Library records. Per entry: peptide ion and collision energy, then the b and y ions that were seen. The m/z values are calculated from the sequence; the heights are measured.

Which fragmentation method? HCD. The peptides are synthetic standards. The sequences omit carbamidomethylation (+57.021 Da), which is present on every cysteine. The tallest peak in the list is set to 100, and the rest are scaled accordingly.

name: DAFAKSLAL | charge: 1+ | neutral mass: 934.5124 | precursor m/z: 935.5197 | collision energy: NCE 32
m/z | rel_int | Annotation
:-: | :-: | :-:
187.071 | 10 | b2
203.139 | 2 | y2
334.140 | 100 | b3
405.177 | 53 | b4
531.350 | 24 | y5
533.272 | 14 | b5
602.387 | 10 | y6
620.304 | 55 | b6
733.388 | 24 | b7
749.456 | 4 | y7
804.425 | 20 | b8
820.493 | 2 | y8

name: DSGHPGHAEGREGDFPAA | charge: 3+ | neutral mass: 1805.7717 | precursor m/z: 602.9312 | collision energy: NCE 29
m/z | rel_int | Annotation
:-: | :-: | :-:
161.092 | 1 | y2
258.145 | 14 | y3
344.644 | 2 | b7^2
397.147 | 10 | b4
405.213 | 1 | y4
577.262 | 2 | y6
644.277 | 3 | b13^2
688.280 | 2 | b7
701.790 | 42 | b14^2
705.823 | 4 | y14^2
775.324 | 100 | b15^2
802.864 | 2 | y16^2
823.851 | 2 | b16^2
859.369 | 9 | b17^2
1048.469 | 1 | y10

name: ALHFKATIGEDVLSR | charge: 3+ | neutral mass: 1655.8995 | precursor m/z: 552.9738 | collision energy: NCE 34
m/z | rel_int | Annotation
:-: | :-: | :-:
175.119 | 14 | y1
185.128 | 6 | b2
262.151 | 16 | y2
322.187 | 36 | b3
375.235 | 39 | y3
385.221 | 5 | b7^2
441.763 | 1 | b8^2
444.743 | 1 | y8^2
469.256 | 11 | b4
474.303 | 43 | y4
534.795 | 1 | b10^2
589.330 | 50 | y5
592.309 | 4 | b11^2
594.833 | 4 | y11^2
597.351 | 6 | b5
668.388 | 11 | b6
698.385 | 3 | b13^2
718.373 | 19 | y6
736.896 | 8 | y13^2
769.436 | 9 | b7
775.394 | 100 | y7
882.520 | 1 | b8
888.479 | 14 | y8
989.526 | 7 | y9
1060.563 | 10 | y10
1188.658 | 5 | y11
1335.727 | 2 | y12

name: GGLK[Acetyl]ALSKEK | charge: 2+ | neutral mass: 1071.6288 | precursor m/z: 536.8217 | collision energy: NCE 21
m/z | rel_int | Annotation
:-: | :-: | :-:
147.113 | 60 | y1
228.134 | 10 | b3
276.155 | 18 | y2
398.240 | 53 | b4
423.258 | 49 | y7^2
469.277 | 18 | b5
479.800 | 43 | y8^2
491.282 | 37 | y4
508.311 | 16 | y9^2
582.361 | 19 | b6
604.366 | 36 | y5
675.404 | 100 | y6
845.509 | 37 | y7
926.531 | 62 | b9

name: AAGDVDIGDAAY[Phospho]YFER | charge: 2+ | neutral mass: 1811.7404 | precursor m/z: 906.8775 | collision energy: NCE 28
m/z | rel_int | Annotation
:-: | :-: | :-:
143.081 | 6 | b2
175.119 | 11 | y1
200.103 | 2 | b3
304.162 | 2 | y2
315.130 | 25 | b4
414.198 | 9 | b5
451.230 | 5 | y3
529.225 | 22 | b6
586.226 | 35 | y9^2
642.309 | 10 | b7
857.323 | 18 | y5
928.360 | 18 | y6
999.397 | 28 | y7
1114.424 | 24 | y8
1171.446 | 100 | y9
1284.530 | 27 | y10
1399.557 | 41 | y11
1498.625 | 6 | y12

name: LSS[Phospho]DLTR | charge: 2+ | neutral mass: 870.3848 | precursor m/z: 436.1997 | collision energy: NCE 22
m/z | rel_int | Annotation
:-: | :-: | :-:
175.119 | 11 | y1
201.123 | 3 | b2
276.167 | 23 | y2
389.251 | 44 | y3
483.149 | 4 | b4
504.278 | 40 | y4
758.308 | 100 | y6

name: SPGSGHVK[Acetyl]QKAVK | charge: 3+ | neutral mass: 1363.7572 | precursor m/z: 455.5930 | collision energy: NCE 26
m/z | rel_int | Annotation
:-: | :-: | :-:
147.113 | 4 | y1
185.092 | 12 | b2
242.114 | 1 | b3
246.181 | 1 | y2
317.218 | 1 | y3
421.777 | 5 | y7^2
490.306 | 3 | y8^2
518.817 | 5 | y9^2
560.299 | 3 | b11^2
562.333 | 9 | y10^2
573.372 | 1 | y5
590.844 | 100 | y11^2
609.833 | 3 | b12^2
639.370 | 19 | y12^2
743.477 | 3 | y6
842.546 | 3 | y7

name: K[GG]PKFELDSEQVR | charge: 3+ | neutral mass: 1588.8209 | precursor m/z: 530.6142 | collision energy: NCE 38
m/z | rel_int | Annotation
:-: | :-: | :-:
175.119 | 50 | y1
274.187 | 19 | y2
340.198 | 14 | b2
402.246 | 50 | y3
468.293 | 5 | b3
531.289 | 41 | y4
615.361 | 19 | b4
618.321 | 100 | y5
733.348 | 92 | y6
744.404 | 36 | b5
846.432 | 20 | y7
857.488 | 7 | b6
972.515 | 5 | b7
975.474 | 8 | y8
1122.543 | 13 | y9

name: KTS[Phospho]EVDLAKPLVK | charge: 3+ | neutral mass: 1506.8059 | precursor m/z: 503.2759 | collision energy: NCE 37
m/z | rel_int | Annotation
:-: | :-: | :-:
147.113 | 46 | y1
228.663 | 4 | y4^2
230.150 | 10 | b2
246.181 | 31 | y2
328.229 | 6 | y6^2
359.265 | 8 | y3
384.771 | 7 | y7^2
442.284 | 3 | y8^2
456.318 | 100 | y4
491.818 | 3 | y9^2
526.191 | 3 | b4
575.281 | 6 | b10^2
584.413 | 23 | y5
655.450 | 30 | y6
740.286 | 27 | b6
768.534 | 11 | y7
853.370 | 6 | b7
883.561 | 15 | y8
924.407 | 6 | b8
982.630 | 4 | y9
1052.502 | 3 | b9

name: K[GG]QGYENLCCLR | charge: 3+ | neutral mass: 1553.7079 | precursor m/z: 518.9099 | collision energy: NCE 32
m/z | rel_int | Annotation
:-: | :-: | :-:
175.119 | 15 | y1
288.203 | 8 | y2
304.636 | 6 | y4^2
361.178 | 3 | y5^2
371.204 | 10 | b2
428.225 | 7 | b3
448.234 | 53 | y3
474.233 | 2 | b7^2
591.289 | 18 | b4
608.264 | 100 | y4
720.331 | 17 | b5
721.348 | 25 | y5
834.374 | 26 | b6
835.391 | 20 | y6
964.434 | 3 | y7

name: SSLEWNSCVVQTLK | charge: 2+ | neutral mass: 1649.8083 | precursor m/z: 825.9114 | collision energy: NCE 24
m/z | rel_int | Annotation
:-: | :-: | :-:
147.113 | 14 | y1
175.071 | 3 | b2
260.197 | 12 | y2
288.155 | 18 | b3
361.245 | 27 | y3
417.198 | 52 | b4
489.303 | 38 | y4
524.776 | 2 | y9^2
588.372 | 26 | y5
603.277 | 21 | b5
617.816 | 18 | y10^2
682.337 | 10 | y11^2
687.440 | 11 | y6
717.320 | 9 | b6
738.879 | 17 | y12^2
782.395 | 2 | y13^2
804.352 | 4 | b7
847.471 | 26 | y7
934.503 | 62 | y8
964.383 | 2 | b8
1048.546 | 100 | y9
1063.451 | 5 | b9
1162.520 | 8 | b10
1234.625 | 95 | y10
1290.578 | 5 | b11
1363.667 | 25 | y11
1391.626 | 3 | b12
1476.752 | 2 | y12
1504.710 | 2 | b13

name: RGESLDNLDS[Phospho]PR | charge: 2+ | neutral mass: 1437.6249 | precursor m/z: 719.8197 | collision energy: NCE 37
m/z | rel_int | Annotation
:-: | :-: | :-:
175.119 | 37 | y1
214.130 | 3 | b2
272.172 | 100 | y2
343.172 | 5 | b3
430.204 | 4 | b4
543.289 | 7 | b5
658.315 | 45 | b6
772.358 | 16 | b7
885.442 | 15 | b8
1000.469 | 27 | b9

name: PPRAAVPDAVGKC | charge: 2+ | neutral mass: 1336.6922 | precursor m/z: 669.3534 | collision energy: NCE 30
m/z | rel_int | Annotation
:-: | :-: | :-:
179.048 | 27 | y1
307.143 | 33 | y2
351.214 | 4 | b3
364.165 | 68 | y3
402.722 | 8 | b8^2
438.240 | 34 | b9^2
463.233 | 12 | y4
487.775 | 12 | b10^2
493.288 | 4 | b5
516.285 | 10 | b11^2
534.270 | 29 | y5
572.301 | 7 | y11^2
580.333 | 73 | b12^2
592.357 | 49 | b6
620.827 | 13 | y12^2
746.350 | 29 | y7
804.436 | 47 | b8
875.473 | 48 | b9
974.542 | 100 | b10
1031.563 | 50 | b11
1159.658 | 8 | b12
1240.647 | 3 | y12